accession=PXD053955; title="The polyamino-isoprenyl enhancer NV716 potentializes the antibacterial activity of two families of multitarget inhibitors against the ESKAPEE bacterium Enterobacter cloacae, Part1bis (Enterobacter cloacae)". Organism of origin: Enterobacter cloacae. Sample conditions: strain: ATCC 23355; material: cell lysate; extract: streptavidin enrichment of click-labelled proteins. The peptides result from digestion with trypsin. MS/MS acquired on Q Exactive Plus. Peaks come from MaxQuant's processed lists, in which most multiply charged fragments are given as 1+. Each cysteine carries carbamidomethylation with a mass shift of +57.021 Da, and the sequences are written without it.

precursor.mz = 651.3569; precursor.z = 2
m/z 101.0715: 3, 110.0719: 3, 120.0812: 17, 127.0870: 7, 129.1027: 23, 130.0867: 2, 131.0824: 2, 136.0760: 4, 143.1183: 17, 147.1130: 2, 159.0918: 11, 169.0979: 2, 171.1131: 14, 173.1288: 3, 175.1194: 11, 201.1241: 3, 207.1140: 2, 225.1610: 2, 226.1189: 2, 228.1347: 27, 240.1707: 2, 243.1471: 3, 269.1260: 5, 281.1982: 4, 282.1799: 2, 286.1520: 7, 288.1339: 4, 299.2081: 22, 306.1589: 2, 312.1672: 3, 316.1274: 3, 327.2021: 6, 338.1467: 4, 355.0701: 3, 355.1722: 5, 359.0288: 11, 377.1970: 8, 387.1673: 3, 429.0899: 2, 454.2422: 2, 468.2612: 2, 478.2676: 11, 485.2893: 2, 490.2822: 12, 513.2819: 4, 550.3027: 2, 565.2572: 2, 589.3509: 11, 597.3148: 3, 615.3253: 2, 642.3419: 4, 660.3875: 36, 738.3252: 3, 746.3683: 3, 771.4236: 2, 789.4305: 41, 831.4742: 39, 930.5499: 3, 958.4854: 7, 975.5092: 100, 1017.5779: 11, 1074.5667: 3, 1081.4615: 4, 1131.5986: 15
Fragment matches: 175.1194 y1, 306.1589 y2, 377.1970 y3, 490.2822 y4, 589.3509 y5, 660.3875 y6, 789.4305 y7, 975.5092 y8, 1131.5986 y10, 171.1131 b2, 228.1347 b3, 327.2021 b4, 513.2819 b5, 771.4236 y7-H2O, 958.4854 y8-NH3, 143.1183 a2, 299.2081 a4, 485.2893 a5, 288.1339 int(WE-CO), 316.1274 int(WE), 387.1673 int(WEA), 159.0918 imm W
Leading candidate: GLGVWEAVLAMR
Est. probability: 99%
Calculated monoisotopic mass: 1300.6962 Da; Matched intensity: 62%; Measured neutral mass: 1300.699 Da